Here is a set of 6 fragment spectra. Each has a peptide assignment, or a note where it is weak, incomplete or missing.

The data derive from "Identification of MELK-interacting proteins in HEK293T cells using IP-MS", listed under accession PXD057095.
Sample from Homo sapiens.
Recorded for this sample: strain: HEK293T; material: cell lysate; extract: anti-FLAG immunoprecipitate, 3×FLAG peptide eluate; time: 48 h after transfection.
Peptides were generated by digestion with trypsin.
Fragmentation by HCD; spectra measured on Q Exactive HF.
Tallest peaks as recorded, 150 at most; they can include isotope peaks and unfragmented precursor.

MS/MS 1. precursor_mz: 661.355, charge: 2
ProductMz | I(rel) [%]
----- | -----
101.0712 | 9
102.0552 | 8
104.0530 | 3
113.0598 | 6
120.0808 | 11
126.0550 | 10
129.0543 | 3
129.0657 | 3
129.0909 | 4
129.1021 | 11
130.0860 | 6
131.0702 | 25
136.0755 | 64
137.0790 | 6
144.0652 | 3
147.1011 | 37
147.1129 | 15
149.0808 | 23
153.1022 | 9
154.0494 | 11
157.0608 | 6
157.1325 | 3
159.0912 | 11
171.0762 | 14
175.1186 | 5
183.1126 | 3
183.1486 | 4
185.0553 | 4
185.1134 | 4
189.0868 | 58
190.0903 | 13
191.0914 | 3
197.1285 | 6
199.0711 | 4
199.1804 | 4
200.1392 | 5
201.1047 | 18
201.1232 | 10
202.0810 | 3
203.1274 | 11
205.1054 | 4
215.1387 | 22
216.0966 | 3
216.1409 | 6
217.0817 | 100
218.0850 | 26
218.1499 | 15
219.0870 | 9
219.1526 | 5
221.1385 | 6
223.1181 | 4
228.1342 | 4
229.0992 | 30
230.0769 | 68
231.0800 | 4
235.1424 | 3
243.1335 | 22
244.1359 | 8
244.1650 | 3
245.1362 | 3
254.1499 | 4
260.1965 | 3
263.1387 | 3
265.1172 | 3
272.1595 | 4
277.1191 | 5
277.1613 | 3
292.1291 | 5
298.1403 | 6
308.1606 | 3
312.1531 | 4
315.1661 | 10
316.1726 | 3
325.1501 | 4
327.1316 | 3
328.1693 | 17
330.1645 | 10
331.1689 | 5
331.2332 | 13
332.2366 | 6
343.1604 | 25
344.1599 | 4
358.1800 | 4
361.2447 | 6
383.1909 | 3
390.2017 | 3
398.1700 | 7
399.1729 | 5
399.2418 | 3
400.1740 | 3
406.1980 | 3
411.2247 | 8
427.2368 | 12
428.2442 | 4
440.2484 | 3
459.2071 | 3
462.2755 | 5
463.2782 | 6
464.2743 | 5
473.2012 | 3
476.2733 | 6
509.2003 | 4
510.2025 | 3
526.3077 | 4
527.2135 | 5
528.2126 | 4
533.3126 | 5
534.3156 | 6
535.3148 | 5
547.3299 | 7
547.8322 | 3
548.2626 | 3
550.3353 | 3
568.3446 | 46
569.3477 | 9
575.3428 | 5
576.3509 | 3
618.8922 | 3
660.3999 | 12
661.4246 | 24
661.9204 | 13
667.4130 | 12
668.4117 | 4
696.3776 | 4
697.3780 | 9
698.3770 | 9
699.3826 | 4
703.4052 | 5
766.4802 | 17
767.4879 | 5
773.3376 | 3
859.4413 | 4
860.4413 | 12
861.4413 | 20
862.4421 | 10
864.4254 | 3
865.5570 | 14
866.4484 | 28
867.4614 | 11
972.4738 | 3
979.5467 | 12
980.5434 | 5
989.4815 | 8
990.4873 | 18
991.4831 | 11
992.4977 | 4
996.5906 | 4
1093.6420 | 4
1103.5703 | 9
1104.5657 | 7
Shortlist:
- NN[Deamidated]LIYQVDTLK - 75%
- N[Deamidated]NLIYQVDTLK - 20%
Localization is not certain.
Species: Homo sapiens
Precursor neutral mass: 1320.695 Da
Matched peaks for the first candidate: 147.1129 = y_1, 260.1965 = y_2, 361.2447 = y_3, 476.2733 = y_4, 575.3428 = y_5, 703.4052 = y_6, 979.5467 = y_8, 230.0769 = b_2, 343.1604 = b_3, 129.1021 = y_1-H2O, 130.0860 = y_1-NH3, 325.1501 = b_3-H2O, 202.0810 = a_2, 315.1661 = a_3, 312.1531 = internal-DTL-H2O, 330.1645 = internal-DTL, 101.0712 = imm. Q, 136.0755 = imm. Y, 137.0790 = imm. Y 13C, 231.0800 = b_2 13C, 316.1726 = a_3 13C, 331.1689 = internal-DTL 13C, 576.3509 = y_5 13C, 980.5434 = y_8 13C

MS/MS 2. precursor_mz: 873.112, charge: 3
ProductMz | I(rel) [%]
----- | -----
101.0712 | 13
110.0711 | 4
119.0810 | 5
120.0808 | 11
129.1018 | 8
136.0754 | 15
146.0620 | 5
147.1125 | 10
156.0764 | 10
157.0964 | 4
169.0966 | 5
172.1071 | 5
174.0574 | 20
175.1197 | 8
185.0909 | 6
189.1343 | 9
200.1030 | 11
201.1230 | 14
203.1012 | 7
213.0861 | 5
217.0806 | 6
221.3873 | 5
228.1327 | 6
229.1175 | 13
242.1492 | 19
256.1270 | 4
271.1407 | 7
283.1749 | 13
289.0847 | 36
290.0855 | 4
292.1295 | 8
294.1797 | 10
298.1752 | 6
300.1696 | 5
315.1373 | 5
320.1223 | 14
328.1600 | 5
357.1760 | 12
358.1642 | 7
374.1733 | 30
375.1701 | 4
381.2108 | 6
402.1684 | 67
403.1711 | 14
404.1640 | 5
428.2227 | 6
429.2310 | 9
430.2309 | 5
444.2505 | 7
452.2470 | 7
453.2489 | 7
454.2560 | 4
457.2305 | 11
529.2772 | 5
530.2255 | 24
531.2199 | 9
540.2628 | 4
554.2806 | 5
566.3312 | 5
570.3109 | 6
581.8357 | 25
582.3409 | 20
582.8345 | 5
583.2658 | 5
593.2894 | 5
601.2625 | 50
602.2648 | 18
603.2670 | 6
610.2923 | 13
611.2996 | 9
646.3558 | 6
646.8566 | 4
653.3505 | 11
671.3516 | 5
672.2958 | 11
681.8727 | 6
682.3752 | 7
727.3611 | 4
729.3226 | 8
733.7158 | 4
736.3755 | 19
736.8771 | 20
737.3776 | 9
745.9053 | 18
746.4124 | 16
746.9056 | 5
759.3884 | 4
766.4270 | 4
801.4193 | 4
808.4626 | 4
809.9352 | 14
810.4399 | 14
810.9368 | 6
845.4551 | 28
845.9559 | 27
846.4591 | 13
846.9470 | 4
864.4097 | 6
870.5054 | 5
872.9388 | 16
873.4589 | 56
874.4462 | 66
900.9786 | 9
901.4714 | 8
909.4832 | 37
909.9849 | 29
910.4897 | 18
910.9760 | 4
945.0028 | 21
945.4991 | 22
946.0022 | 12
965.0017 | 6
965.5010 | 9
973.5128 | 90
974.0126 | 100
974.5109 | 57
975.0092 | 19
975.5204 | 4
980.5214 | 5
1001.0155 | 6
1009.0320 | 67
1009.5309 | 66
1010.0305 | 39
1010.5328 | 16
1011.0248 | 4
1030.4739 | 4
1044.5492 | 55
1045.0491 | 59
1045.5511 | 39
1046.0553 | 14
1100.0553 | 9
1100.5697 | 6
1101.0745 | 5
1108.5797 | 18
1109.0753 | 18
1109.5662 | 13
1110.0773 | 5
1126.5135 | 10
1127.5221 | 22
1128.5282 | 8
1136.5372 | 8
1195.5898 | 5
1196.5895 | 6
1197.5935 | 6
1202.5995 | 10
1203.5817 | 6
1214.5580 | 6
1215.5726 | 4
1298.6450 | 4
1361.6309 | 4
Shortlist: no reliable match
Precursor neutral mass: 2616.314 Da

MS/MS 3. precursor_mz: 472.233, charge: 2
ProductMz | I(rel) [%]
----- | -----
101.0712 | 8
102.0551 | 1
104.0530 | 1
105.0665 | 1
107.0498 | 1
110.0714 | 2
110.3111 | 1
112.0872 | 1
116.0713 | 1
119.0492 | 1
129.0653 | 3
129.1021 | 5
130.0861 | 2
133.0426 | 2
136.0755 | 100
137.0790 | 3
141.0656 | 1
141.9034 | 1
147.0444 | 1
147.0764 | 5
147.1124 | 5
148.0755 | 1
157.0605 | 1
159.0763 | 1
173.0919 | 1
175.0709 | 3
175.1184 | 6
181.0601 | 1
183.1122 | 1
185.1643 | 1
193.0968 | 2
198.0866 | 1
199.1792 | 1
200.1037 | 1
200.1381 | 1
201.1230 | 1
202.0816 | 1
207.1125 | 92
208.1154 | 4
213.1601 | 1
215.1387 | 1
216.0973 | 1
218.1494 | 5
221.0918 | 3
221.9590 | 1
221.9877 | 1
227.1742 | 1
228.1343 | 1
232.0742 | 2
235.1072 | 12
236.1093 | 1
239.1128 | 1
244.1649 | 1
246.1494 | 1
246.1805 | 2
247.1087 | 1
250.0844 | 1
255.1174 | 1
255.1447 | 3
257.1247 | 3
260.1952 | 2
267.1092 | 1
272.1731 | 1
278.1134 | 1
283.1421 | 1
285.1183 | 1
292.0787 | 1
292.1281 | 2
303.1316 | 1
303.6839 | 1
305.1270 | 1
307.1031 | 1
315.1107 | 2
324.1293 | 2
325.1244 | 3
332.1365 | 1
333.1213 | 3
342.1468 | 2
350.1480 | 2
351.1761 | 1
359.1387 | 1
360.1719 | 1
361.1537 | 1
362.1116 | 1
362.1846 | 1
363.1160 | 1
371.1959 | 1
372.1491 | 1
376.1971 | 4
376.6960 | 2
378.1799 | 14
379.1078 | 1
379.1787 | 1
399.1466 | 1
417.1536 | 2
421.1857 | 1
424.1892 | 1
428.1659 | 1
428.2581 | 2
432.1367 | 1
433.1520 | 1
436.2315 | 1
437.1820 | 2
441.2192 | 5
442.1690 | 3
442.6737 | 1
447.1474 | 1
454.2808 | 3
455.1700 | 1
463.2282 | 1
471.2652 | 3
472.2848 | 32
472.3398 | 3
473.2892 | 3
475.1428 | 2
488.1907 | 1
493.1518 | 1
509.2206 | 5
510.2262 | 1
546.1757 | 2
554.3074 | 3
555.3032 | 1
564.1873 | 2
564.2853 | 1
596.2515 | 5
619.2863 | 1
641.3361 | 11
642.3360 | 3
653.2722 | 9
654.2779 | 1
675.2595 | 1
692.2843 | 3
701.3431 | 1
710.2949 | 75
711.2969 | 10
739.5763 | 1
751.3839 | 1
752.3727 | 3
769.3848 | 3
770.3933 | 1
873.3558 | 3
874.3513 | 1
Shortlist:
- SSQSLEHR - 80%
Precursor neutral mass: 942.451 Da
Matched peaks: 175.1184 = y_1, 441.2192 = y_3, 554.3074 = y_4, 641.3361 = y_5, 175.0709 = b_2, 303.1316 = b_3, 424.1892 = y_3-NH3, 751.3839 = y_6-H2O, 752.3727 = y_6-NH3, 376.1971 = y_6-H2O^2, 157.0605 = b_2-H2O, 285.1183 = b_3-H2O, 372.1491 = b_4-H2O, 147.0764 = a_2, 463.2282 = parent-H2O^2, 101.0712 = imm. Q, 102.0551 = imm. E, 110.0714 = imm. H, 112.0872 = imm. R-NH3, 376.6960 = y_6-H2O^2 13C, 642.3360 = y_5 13C

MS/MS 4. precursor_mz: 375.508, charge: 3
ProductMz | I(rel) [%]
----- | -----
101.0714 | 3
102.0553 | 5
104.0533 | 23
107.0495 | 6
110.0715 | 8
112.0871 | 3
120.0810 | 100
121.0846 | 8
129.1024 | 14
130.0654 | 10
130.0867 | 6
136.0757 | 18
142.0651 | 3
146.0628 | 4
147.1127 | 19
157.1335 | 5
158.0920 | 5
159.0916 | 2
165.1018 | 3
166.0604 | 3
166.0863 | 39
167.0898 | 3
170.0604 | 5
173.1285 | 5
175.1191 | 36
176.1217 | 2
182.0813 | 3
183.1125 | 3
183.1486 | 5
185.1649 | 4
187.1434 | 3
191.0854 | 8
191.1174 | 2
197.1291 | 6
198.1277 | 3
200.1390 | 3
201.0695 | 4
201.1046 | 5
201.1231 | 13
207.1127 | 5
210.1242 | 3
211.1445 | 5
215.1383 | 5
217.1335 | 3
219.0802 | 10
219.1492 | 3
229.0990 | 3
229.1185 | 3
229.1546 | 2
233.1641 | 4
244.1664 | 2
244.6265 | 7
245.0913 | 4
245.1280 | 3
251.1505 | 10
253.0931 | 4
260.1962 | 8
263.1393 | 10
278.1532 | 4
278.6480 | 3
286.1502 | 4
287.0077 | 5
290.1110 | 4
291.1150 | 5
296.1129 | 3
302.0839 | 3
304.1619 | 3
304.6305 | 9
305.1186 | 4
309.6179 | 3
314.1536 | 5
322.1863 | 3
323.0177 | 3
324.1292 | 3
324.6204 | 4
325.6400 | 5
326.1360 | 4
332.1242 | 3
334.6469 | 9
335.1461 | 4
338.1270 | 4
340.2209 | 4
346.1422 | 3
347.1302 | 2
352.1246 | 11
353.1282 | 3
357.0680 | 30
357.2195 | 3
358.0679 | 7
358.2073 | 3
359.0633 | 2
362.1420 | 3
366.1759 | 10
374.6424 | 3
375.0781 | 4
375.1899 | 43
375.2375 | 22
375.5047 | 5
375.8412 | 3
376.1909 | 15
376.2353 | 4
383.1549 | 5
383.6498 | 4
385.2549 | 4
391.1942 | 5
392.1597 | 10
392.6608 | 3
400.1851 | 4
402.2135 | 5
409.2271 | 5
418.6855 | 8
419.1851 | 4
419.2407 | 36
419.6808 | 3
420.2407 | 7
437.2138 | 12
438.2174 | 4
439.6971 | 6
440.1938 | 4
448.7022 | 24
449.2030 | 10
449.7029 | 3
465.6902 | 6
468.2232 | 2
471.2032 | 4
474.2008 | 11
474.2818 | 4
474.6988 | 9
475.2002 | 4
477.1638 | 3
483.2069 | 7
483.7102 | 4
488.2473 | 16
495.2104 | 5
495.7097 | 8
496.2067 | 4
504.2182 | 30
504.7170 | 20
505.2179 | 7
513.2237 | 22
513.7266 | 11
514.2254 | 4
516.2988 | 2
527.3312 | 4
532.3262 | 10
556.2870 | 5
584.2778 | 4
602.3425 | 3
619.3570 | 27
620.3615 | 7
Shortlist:
- VELDNMPLR and a calcium ion in place of two protons (+37.947 Da), position not fixed by the fragments - 90%
Species: Homo sapiens
Precursor neutral mass: 1123.502 Da
Matched peaks: 175.1191 = y_1, 385.2549 = y_3, 516.2988 = y_4, 392.1597 = y_6^2, 448.7022 = y_7^2, 513.2237 = y_8^2, 229.1185 = b_2, 158.0920 = y_1-NH3, 383.1549 = y_6-H2O^2, 383.6498 = y_6-NH3^2, 439.6971 = y_7-H2O^2, 504.2182 = y_8-H2O^2, 477.1638 = b_4-H2O, 201.1231 = a_2, 375.5047 = parent^3, 102.0553 = imm. E, 104.0533 = imm. M, 112.0871 = imm. R-NH3, 176.1217 = y_1 13C, 375.8412 = parent^3 13C, 392.6608 = y_6^2 13C, 449.2030 = y_7^2 13C, 449.7029 = y_7^2 13C2, 504.7170 = y_8-H2O^2 13C, 505.2179 = y_8-H2O^2 13C2, 513.7266 = y_8^2 13C, 514.2254 = y_8^2 13C2

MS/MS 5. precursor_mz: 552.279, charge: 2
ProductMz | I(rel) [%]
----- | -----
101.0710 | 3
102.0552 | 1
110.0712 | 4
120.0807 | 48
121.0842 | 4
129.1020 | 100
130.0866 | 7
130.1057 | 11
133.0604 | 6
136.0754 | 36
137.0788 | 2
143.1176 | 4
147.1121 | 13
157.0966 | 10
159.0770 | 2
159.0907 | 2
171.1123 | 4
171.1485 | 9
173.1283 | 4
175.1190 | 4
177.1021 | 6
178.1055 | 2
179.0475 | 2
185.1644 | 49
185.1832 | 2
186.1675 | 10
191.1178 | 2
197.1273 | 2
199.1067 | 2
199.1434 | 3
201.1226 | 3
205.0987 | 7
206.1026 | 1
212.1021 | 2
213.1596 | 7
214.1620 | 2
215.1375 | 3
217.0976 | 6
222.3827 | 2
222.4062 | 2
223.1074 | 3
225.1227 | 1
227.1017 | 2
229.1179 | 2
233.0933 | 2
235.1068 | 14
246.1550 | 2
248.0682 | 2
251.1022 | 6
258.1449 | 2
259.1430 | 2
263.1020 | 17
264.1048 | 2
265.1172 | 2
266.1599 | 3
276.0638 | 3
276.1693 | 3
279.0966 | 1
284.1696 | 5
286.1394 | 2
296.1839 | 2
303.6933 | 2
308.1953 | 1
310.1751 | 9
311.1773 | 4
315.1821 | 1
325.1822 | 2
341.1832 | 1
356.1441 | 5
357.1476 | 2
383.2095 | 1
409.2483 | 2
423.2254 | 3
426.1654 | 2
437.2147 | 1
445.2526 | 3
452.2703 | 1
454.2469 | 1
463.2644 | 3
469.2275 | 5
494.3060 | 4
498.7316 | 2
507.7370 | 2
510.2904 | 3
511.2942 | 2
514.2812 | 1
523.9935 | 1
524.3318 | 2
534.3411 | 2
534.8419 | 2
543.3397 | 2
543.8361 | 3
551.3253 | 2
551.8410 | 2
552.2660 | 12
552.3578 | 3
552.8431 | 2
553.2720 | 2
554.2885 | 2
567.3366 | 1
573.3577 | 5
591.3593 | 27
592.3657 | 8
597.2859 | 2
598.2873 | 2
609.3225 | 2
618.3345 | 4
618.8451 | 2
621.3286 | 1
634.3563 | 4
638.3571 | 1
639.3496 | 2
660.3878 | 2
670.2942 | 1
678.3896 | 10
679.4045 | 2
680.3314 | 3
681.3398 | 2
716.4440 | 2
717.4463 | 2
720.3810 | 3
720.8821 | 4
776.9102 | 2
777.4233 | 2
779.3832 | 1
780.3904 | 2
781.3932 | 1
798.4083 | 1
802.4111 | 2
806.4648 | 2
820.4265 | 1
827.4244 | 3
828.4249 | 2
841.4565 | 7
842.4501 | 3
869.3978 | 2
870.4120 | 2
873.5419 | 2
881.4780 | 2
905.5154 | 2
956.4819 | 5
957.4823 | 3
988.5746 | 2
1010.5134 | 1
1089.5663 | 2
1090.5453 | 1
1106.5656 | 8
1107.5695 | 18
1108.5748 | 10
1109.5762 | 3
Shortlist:
- FDYSPPLHK - 99%
Molecular formula: C53H74N12O14
Species: Homo sapiens
Precursor neutral mass: 1102.543 Da
Matched peaks: 147.1121 = y_1, 284.1696 = y_2, 494.3060 = y_4, 591.3593 = y_5, 296.1839 = y_5^2, 678.3896 = y_6, 841.4565 = y_7, 956.4819 = y_8, 263.1020 = b_2, 426.1654 = b_3, 129.1020 = y_1-H2O, 130.0866 = y_1-NH3, 266.1599 = y_2-H2O, 660.3878 = y_6-H2O, 235.1068 = a_2, 308.1953 = internal-PPL, 445.2526 = internal-PPLH, 110.0712 = imm. H, 120.0807 = imm. F, 136.0754 = imm. Y, 121.0842 = imm. F 13C, 130.1057 = y_1-H2O 13C, 137.0788 = imm. Y 13C, 264.1048 = b_2 13C, 592.3657 = y_5 13C, 957.4823 = y_8 13C

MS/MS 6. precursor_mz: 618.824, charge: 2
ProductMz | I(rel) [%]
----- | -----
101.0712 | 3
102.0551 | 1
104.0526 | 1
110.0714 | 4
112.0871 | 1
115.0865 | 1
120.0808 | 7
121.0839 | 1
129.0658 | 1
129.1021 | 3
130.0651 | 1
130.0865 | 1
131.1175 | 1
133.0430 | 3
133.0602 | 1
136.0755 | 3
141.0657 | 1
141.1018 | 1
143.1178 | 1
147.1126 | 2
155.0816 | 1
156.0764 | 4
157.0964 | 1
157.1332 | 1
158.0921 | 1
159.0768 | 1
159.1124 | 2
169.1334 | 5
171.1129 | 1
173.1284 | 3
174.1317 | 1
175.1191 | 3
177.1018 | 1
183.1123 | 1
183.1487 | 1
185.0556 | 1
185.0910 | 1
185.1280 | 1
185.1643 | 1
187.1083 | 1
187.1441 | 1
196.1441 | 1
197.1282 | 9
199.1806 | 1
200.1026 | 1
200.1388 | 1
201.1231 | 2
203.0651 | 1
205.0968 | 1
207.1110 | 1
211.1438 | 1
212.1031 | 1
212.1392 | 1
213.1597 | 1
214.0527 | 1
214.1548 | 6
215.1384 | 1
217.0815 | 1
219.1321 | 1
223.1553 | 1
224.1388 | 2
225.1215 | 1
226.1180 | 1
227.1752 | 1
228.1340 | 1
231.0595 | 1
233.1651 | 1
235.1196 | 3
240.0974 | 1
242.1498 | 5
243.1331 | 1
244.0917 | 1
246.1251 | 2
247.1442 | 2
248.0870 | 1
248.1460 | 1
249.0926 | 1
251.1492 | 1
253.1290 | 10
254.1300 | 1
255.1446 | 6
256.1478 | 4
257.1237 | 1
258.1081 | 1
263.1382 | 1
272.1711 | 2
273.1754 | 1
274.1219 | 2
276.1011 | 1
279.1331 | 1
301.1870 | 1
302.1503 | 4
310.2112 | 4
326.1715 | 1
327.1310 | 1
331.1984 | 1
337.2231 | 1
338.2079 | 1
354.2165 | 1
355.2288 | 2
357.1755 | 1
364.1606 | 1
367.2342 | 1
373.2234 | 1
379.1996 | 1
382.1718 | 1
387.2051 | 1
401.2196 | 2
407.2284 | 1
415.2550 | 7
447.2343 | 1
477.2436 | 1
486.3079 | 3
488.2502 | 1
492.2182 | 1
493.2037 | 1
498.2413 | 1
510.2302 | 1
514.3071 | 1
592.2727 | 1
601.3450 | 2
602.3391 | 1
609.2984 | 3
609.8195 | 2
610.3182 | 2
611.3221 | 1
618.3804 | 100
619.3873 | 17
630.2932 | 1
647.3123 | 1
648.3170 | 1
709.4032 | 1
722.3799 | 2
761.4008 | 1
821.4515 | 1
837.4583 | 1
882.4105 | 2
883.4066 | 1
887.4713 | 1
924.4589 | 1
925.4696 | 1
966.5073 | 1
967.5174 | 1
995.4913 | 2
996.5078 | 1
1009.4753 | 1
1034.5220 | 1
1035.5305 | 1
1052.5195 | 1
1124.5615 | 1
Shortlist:
- QLIC[Carbamidomethyl]LVQEPH - 99%
Molecular formula: C54H89N15O16S
Species: Homo sapiens
Precursor neutral mass: 1235.633 Da
Matched peaks: 156.0764 = y_1, 253.1290 = y_2, 382.1718 = y_3, 510.2302 = y_4, 609.2984 = y_5, 722.3799 = y_6, 882.4105 = y_7, 995.4913 = y_8, 242.1498 = b_2, 355.2288 = b_3, 235.1196 = y_2-H2O, 364.1606 = y_3-H2O, 492.2182 = y_4-H2O, 493.2037 = y_4-NH3, 592.2727 = y_5-NH3, 224.1388 = b_2-H2O, 225.1215 = b_2-NH3, 337.2231 = b_3-H2O, 338.2079 = b_3-NH3, 498.2413 = b_4-NH3, 709.4032 = b_6-H2O, 837.4583 = b_7-H2O, 966.5073 = b_8-H2O, 101.0712 = a_1, 214.1548 = a_2, 609.8195 = parent-H2O^2, 357.1755 = internal-VQE, 387.2051 = internal-LIC[Carbamidomethyl], 102.0551 = imm. E, 110.0714 = imm. H, 133.0430 = imm. C(cam), 254.1300 = y_2 13C, 610.3182 = parent-H2O^2 13C, 883.4066 = y_7 13C, 967.5174 = b_8-H2O 13C